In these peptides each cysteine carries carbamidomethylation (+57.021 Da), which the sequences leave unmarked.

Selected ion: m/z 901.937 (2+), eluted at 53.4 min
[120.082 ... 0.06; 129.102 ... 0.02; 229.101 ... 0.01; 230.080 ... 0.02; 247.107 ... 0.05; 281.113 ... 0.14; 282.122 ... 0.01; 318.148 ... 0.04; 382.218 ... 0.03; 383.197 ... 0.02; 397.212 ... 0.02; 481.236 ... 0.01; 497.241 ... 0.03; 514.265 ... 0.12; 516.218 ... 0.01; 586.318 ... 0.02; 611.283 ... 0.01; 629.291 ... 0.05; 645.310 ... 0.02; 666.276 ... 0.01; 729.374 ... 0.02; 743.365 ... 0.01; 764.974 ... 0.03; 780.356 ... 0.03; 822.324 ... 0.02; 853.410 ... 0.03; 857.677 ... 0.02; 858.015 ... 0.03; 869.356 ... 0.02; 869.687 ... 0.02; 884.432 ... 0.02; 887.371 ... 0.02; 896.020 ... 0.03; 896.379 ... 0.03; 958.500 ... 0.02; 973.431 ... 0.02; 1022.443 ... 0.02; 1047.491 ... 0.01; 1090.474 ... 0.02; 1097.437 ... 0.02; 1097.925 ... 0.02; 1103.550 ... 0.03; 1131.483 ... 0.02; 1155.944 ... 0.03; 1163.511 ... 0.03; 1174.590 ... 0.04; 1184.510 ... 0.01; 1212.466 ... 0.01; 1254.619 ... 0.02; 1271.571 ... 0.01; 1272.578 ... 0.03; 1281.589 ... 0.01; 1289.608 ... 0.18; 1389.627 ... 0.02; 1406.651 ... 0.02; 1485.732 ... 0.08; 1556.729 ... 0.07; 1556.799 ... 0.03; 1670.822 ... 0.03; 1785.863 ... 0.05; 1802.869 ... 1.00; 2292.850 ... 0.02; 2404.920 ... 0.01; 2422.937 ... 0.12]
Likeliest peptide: GPLENLNDHLADPVANN
Posterior probability: 0.99
Other possibilities: none found
Modifications: none | Elemental formula: C76H119N23O28 | Monoisotopic mass: 1801.8595 Da | Share of listed intensity explained: 61% | Bonds covered: 8 of 16 | Measured neutral mass: 1801.859 Da | Peptide ends: one end was not made by the enzyme
Peaks accounted for: {"230.080": "y2-17", "247.107": "y2", "397.212": "b4", "497.241": "y5-17", "514.265": "y5", "611.283": "y6-18", "629.291": "y6", "645.310": "b12^2", "743.365": "b14^2", "853.410": "b8", "973.431": "b9-17", "1047.491": "y10-18", "1103.550": "b10", "1174.590": "b11", "1272.578": "b12-17", "1289.608": "b12", "1389.627": "y13-17", "1406.651": "y13", "1485.732": "b14", "1556.799": "b15", "1670.822": "b16", "1802.869": "precursor"}

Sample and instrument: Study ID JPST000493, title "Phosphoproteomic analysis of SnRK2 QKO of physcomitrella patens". The study looks for phosphoproteins that act downstream of SnRK2 protein kinases in abscisic acid (ABA) signalling in the moss Physcomitrella patens. Phosphoproteomes of a SnRK2 quadruple knockout mutant were measured by label-free LC-MS/MS, presumably alongside wild type. Sample details: organism: Physcomitrella patens. Peptides were generated by digestion with trypsin. Acquisition was done on TripleTOF 5600.